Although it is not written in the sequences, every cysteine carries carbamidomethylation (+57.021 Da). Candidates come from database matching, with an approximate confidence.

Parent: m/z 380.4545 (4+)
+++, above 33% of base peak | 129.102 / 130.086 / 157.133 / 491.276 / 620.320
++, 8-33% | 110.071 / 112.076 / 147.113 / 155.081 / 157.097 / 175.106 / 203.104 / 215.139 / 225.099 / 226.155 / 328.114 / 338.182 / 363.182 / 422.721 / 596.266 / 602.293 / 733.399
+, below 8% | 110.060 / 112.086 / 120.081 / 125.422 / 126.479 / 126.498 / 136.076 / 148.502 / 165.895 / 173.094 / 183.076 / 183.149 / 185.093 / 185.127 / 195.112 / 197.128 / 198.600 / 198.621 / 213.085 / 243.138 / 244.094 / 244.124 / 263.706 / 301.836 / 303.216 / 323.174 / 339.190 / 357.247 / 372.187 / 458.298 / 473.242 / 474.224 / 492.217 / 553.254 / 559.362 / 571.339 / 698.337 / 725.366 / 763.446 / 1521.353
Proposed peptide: AIKNETELEGMRK 99%
PTMs: none
Calculated monoisotopic mass: 1517.7872 Da
Error: +1.1 ppm
Bond coverage: 6 of 12
Source protein: Probable Xaa-Pro aminopeptidase P (SMACR_08089, A0A8S8ZKU6)
Protein positions: 385-397
Taxon: Sordaria macrospora
Precursor neutral mass: 1517.789 Da
Order not shown by the fragments: A1-I2, K3-E7, G10-M11
Peak assignments:
* 112.086 = imm R-17
* 129.102 = y(1)-18
* 130.086 = y(1)-17
* 147.113 = y(1)
* 157.133 = a(2)
* 185.127 = b(2)
* 303.216 = y(2)
* 372.187 = KNE internal
* 422.721 = y(7)-18^2
* 473.242 = y(8)-18^2
* 491.276 = y(4)
* 620.320 = y(5)
* 733.399 = y(6)

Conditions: Taxonomy: Sordaria macrospora. Recorded for this sample: strain: R19027 (wild type); genotype: wild type; genome: PRJNA391581; material: mycelium; time: 7 days; medium: BMM liquid medium; method: trypsin digestion, pH 8. The protein sample was treated with trypsin for digestion.